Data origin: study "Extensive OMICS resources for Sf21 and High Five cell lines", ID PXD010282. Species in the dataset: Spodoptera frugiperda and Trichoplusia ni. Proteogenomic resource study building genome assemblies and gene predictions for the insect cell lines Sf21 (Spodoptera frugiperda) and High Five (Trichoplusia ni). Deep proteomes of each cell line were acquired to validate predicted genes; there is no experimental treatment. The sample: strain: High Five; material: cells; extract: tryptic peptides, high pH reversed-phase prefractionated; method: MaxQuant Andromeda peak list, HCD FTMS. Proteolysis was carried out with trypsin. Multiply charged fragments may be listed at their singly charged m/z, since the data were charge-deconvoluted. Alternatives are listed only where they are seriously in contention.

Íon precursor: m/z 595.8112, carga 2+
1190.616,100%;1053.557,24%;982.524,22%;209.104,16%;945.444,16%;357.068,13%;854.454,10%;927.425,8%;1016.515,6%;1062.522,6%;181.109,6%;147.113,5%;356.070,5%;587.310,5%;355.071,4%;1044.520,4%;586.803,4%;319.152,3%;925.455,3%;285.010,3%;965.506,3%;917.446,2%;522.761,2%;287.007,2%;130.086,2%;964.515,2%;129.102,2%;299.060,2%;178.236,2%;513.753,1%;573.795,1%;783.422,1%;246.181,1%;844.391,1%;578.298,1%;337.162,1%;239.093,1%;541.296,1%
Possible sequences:
1. HAQAIETATVK plus a sodium ion in place of a proton (+21.982 Da), site not determined | 0.90
Precursor neutral mass: 1189.608 Da
Assigned peaks:
1190.616,100% precursor;1053.557,24% y10;982.524,22% y9;209.104,16% b2;945.444,16% b9;357.068,13% unknown;854.454,10% y8;927.425,8% b9-H2O;1016.515,6% a10;1062.522,6% unknown;181.109,6% a2;147.113,5% y1;356.070,5% unknown;587.310,5% unknown;355.071,4% unknown;1044.520,4% b10;586.803,4% precursor-H2O++;319.152,3% b3-H2O;925.455,3% unknown;285.010,3% unknown;965.506,3% y9-NH3;917.446,2% a9;522.761,2% b10++;287.007,2% unknown;130.086,2% y1-NH3;964.515,2% y9-H2O;129.102,2% y1-H2O;299.060,2% unknown;178.236,2% unknown;513.753,1% b10-H2O++;573.795,1% unknown;783.422,1% y7;246.181,1% y2;844.391,1% b8;578.298,1% unknown;337.162,1% b3;239.093,1% unknown;541.296,1% unknown